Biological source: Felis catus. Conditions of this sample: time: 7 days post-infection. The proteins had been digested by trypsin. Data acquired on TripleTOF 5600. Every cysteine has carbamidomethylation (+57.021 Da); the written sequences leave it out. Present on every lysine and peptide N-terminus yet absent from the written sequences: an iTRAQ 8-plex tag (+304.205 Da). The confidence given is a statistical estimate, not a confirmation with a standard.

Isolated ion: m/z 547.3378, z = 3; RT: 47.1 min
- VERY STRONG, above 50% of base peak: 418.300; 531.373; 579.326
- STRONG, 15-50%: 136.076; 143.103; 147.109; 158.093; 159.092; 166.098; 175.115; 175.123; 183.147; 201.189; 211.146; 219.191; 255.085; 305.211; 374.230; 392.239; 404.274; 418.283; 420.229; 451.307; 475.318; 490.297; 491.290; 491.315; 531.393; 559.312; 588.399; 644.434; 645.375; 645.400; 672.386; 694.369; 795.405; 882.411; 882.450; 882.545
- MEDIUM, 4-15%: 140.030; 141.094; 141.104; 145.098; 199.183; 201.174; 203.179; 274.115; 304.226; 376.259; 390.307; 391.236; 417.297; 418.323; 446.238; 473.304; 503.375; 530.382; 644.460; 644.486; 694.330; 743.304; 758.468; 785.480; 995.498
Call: SVPGLPLLLAAER (90%)
Modifications: only the fixed ones
Chemical formula: C68[13C]7H130N19[15N]O20
Precursor error: -3.6 ppm
Bonds covered: 9 of 12
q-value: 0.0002
From protein: Tripartite motif containing 46 (TRIM46, A0ABI7X0F5)
Location: 697-709
Observed mass: 1638.992 Da
Residues whose order the peaks leave open: P3-G4, A10-E12
Annotated peaks:
158.09	y1-NH3
175.12	y1
305.21	intact tag
392.24	b1
446.24	y4
473.30	b2-H2O
491.32	b2
559.31	y5
645.38	b4
672.39	y6
758.47	b5
785.48	y7
882.55	y8